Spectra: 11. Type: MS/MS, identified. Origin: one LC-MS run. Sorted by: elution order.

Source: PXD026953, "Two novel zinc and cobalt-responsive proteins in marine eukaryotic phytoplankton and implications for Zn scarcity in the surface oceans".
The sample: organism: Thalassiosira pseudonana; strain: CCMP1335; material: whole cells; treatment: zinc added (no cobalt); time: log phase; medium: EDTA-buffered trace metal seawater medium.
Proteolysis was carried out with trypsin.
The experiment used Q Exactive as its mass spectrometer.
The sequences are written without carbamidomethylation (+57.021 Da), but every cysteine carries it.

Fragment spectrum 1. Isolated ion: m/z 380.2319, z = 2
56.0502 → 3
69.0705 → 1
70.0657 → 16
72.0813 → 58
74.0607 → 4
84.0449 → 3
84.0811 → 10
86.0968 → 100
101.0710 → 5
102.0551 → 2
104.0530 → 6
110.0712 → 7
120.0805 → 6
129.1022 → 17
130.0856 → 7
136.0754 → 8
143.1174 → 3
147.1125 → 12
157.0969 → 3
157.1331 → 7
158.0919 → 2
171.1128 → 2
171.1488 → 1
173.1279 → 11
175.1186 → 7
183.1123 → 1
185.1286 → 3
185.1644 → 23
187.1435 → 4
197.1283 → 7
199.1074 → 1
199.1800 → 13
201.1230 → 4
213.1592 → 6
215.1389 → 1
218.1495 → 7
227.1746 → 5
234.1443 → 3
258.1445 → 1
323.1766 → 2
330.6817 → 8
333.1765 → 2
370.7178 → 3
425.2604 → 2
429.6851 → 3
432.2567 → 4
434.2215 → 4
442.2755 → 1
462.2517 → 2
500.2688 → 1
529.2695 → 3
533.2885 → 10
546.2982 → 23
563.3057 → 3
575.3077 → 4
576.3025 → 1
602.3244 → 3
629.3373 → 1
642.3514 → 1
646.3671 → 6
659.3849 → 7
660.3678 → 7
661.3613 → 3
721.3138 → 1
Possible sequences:
#1 ILVTDAK (confidence 90%)
Modified residues: none
Formula: C34H62N8O11
Explained intensity: 60%
Cleavages seen: 6 of 6
Precursor neutral mass: 758.449 Da
Annotation: 72.0813 (imm(V)) | 74.0607 (imm(T)) | 84.0811 (imm(K-NH3)) | 86.0968 (imm(L/I)) | 129.1022 (y1-H2O+) | 130.0856 (y1-NH3+) | 147.1125 (y1+) | 185.1644 (int. LV-CO) | 199.1800 (a2+) | 201.1230 (y2-NH3+) | 213.1592 (int. LV) | 218.1495 (y2+) | 227.1746 (b2+) | 258.1445 (y5-H2O++) | 333.1765 (y3+) | 434.2215 (y4+) | 533.2885 (y5+) | 646.3671 (y6+)

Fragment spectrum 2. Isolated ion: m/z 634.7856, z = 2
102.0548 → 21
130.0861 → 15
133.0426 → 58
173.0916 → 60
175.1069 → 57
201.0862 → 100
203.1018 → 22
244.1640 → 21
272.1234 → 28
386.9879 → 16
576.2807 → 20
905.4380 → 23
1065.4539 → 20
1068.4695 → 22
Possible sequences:
#1 TTCSEITACPK isolated at M+1 (confidence 90%)
Modified residues: only the fixed ones
Formula: C50H86N14O20S2
Explained intensity: 53%
Cleavages seen: 4 of 10
Precursor neutral mass: 1267.557 Da (M+1 peak)
Annotation: 102.0548 (imm(E)) | 130.0861 (y1-NH3+) | 133.0426 (imm(C(cam))) | 175.1069 (a2+) | 203.1018 (b2+) | 244.1640 (y2+) | 576.2807 (y5+) | 905.4380 (y8+) | 1065.4539 (y9+)

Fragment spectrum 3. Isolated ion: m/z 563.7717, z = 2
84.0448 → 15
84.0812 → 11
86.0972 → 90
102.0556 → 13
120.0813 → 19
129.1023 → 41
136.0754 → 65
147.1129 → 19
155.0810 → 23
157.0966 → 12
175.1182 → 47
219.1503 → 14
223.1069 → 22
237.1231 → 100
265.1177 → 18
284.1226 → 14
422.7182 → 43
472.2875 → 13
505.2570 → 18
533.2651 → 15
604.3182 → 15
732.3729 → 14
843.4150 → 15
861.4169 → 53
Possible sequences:
#1 TYEQVACVR isolated at M+1 (confidence 99%)
Modified residues: only the fixed ones
Formula: C47H76N14O16S
Explained intensity: 53%
Cleavages seen: 5 of 8
Precursor neutral mass: 1125.529 Da (M+1 peak)
Annotation: 84.0448 (imm(E-H2O)) | 102.0556 (imm(E)) | 136.0754 (imm(Y)) | 175.1182 (y1+) | 237.1231 (a2+) | 265.1177 (b2+) | 505.2570 (y4+) | 604.3182 (y5+) | 732.3729 (y6+) | 843.4150 (y7-H2O+) | 861.4169 (y7+)

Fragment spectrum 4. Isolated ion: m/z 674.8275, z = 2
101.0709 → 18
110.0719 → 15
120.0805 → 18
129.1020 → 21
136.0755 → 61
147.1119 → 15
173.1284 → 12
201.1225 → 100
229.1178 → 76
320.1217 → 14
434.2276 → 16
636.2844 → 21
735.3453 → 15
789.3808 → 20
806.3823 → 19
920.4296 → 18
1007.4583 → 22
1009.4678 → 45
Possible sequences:
#1 DLLSNAVSN[Deamidated]GETK (confidence 90%)
Modified residues: deamidation on N9
Formula: C55H93N15O24
Explained intensity: 62%
Cleavages seen: 8 of 12
Precursor neutral mass: 1347.640 Da
Annotation: 129.1020 (y1-H2O+) | 147.1119 (y1+) | 201.1225 (a2+) | 229.1178 (b2+) | 434.2276 (y4+) | 636.2844 (y6+) | 735.3453 (y7+) | 806.3823 (y8+) | 920.4296 (y9+) | 1007.4583 (y10+)

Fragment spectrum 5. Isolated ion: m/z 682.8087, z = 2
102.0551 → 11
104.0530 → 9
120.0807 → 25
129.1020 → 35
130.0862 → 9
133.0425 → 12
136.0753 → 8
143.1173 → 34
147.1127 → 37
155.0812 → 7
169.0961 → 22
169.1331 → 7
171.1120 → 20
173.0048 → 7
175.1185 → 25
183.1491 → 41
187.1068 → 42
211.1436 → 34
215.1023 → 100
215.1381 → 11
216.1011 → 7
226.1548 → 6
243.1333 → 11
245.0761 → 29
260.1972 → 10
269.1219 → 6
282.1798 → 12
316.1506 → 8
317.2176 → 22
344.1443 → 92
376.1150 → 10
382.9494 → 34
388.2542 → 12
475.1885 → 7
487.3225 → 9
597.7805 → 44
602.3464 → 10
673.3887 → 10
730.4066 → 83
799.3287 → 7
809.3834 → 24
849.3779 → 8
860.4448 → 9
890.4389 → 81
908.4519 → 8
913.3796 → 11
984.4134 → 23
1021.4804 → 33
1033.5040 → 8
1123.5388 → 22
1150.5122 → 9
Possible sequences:
#1 VDEMCGAN[Deamidated]VAGLK (confidence 99%)
Modified residues: deamidation on N8
Formula: C55H93N15O21S2
Explained intensity: 63%
Cleavages seen: 11 of 12
Precursor neutral mass: 1363.603 Da
Annotation: 102.0551 (imm(E)) | 104.0530 (imm(M)) | 129.1020 (y1-H2O+) | 130.0862 (y1-NH3+) | 133.0425 (imm(C(cam))) | 143.1173 (int. VA-CO) | 147.1127 (y1+) | 171.1120 (int. VA) | 187.1068 (a2+) | 215.1023 (b2+) | 245.0761 (int. DE) | 260.1972 (y2+) | 316.1506 (a3+) | 317.2176 (y3+) | 344.1443 (b3+) | 376.1150 (int. DEM) | 388.2542 (y4+) | 475.1885 (b4+) | 487.3225 (y5+) | 602.3464 (y6+) | 673.3887 (y7+) | 730.4066 (y8+) | 890.4389 (y9+) | 1021.4804 (y10+) | 1150.5122 (y11+)

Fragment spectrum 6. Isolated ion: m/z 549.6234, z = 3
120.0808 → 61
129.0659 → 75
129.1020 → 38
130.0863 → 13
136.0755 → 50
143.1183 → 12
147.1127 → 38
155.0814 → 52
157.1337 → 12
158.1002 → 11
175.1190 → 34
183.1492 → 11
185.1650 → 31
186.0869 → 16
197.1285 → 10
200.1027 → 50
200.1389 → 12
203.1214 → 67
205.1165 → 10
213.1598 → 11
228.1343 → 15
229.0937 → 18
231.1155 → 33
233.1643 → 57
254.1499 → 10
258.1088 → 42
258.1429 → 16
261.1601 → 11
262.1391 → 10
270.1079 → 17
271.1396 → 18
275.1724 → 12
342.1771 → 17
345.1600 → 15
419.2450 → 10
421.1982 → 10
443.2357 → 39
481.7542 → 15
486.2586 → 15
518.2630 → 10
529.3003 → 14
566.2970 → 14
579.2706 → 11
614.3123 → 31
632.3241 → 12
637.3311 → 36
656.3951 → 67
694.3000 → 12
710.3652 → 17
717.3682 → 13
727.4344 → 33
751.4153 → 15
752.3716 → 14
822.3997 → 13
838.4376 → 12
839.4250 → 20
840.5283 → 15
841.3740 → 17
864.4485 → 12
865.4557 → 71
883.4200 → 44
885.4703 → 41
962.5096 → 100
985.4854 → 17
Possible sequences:
#1 AGAAANNLPLYAHYAK isolated at M+2 (confidence 98%)
Modified residues: none
Formula: C75H113N21O21
Explained intensity: 31%
Cleavages seen: 8 of 15
Precursor neutral mass: 1645.848 Da (M+2 peak)
Annotation: 129.0659 (b2+) | 129.1020 (y1-H2O+) | 130.0863 (y1-NH3+) | 136.0755 (imm(Y)) | 147.1127 (y1+) | 200.1027 (b3+) | 200.1389 (y2-H2O+) | 271.1396 (b4+) | 342.1771 (b5+) | 481.7542 (y8++) | 752.3716 (y6+) | 865.4557 (y7+) | 962.5096 (y8+)

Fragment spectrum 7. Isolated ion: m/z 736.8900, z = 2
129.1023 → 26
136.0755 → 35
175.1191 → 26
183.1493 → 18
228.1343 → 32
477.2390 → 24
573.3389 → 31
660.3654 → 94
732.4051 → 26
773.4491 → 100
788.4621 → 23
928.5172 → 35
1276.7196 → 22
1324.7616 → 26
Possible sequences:
#1 LNEDNIISPTLSR isolated at M+1 (confidence 90%)
Modified residues: none
Formula: C62H106N18O23
Explained intensity: 55%
Cleavages seen: 5 of 12
Precursor neutral mass: 1471.765 Da (M+1 peak)
Annotation: 175.1191 (y1+) | 228.1343 (b2+) | 573.3389 (y5+) | 660.3654 (y6+) | 773.4491 (y7+)

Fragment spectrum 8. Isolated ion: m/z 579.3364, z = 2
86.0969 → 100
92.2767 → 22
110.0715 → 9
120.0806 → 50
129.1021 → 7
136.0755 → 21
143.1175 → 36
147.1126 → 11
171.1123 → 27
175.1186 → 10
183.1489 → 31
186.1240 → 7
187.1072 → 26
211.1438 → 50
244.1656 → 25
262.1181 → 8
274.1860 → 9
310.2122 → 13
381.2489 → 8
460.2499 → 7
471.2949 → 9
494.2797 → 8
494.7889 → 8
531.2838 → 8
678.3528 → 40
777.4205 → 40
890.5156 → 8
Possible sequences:
#1 VAPLVFAGEVR (confidence 99%)
Modified residues: none
Formula: C54H88N14O14
Explained intensity: 75%
Cleavages seen: 8 of 10
Precursor neutral mass: 1156.658 Da
Annotation: 86.0969 (imm(L/I)) | 120.0806 (imm(F)) | 143.1175 (a2+) | 171.1123 (b2+) | 175.1186 (y1+) | 183.1489 (int. PL-CO) | 211.1438 (int. PL) | 274.1860 (y2+) | 310.2122 (int. PLV) | 381.2489 (b4+) | 460.2499 (y4+) | 494.2797 (y9++) | 531.2838 (y5+) | 678.3528 (y6+) | 777.4205 (y7+) | 890.5156 (y8+)

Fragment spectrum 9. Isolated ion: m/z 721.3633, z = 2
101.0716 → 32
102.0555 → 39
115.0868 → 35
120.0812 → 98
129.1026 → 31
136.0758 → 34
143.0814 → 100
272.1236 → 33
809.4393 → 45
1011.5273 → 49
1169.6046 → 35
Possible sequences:
#1 AAESATTLDFLSSK isolated at M+1 (confidence 90%)
Modified residues: none
Formula: C62H101N15O24
Explained intensity: 88%
Cleavages seen: 4 of 13
Precursor neutral mass: 1440.712 Da (M+1 peak)
Annotation: 102.0555 (imm(E)) | 115.0868 (a2+) | 120.0812 (imm(F)) | 129.1026 (y1-H2O+) | 143.0814 (b2+) | 272.1236 (b3+) | 809.4393 (y7+) | 1011.5273 (y9+) | 1169.6046 (y11+)

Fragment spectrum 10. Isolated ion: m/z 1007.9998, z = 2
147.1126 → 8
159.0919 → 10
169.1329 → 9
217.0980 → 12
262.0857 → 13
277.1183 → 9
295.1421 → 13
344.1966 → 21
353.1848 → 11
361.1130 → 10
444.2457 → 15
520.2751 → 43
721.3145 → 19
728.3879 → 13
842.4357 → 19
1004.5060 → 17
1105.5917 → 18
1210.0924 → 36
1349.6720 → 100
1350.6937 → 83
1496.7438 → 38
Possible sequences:
#1 FSSPVFPFTAIVGQEEMK isolated at M+1 (confidence 90%)
Modified residues: none
Formula: C94H140N20O27S
Explained intensity: 58%
Cleavages seen: 6 of 17
Precursor neutral mass: 2013.985 Da (M+1 peak)
Annotation: 147.1126 (y1+) | 217.0980 (b2-H2O+) | 344.1966 (int. PVF) | 721.3145 (y6+) | 1004.5060 (y9+) | 1349.6720 (y12+) | 1350.6937 (b13+) | 1496.7438 (y13+)

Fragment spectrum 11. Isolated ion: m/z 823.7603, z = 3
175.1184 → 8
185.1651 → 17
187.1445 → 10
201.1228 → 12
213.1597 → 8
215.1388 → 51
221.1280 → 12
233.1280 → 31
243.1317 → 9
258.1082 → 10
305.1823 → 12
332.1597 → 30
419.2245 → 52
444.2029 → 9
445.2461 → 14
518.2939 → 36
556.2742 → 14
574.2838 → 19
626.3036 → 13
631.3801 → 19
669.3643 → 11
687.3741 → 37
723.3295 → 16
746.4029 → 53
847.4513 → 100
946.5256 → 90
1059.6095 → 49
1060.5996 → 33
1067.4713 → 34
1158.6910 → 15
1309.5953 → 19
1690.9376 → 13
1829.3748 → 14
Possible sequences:
#1 ELPYALYDSQEVLVTDIVNTGK isolated at M+2 (confidence 99%)
Modified residues: none
Formula: C111H175N25O38
Explained intensity: 78%
Cleavages seen: 12 of 21
Precursor neutral mass: 2468.259 Da (M+2 peak)
Annotation: 185.1651 (int. VL-CO) | 201.1228 (int. VT) | 213.1597 (int. VL) | 215.1388 (a2+) | 243.1317 (b2+) | 258.1082 (int. QE) | 305.1823 (y3+) | 332.1597 (int. PYA) | 419.2245 (y4+) | 445.2461 (int. LPYA) | 518.2939 (y5+) | 556.2742 (b5-H2O+) | 574.2838 (b5+) | 631.3801 (y6+) | 669.3643 (b6-H2O+) | 687.3741 (b6+) | 746.4029 (y7+) | 847.4513 (y8+) | 946.5256 (y9+) | 1059.6095 (y10+) | 1158.6910 (y11+) | 1309.5953 (b11+)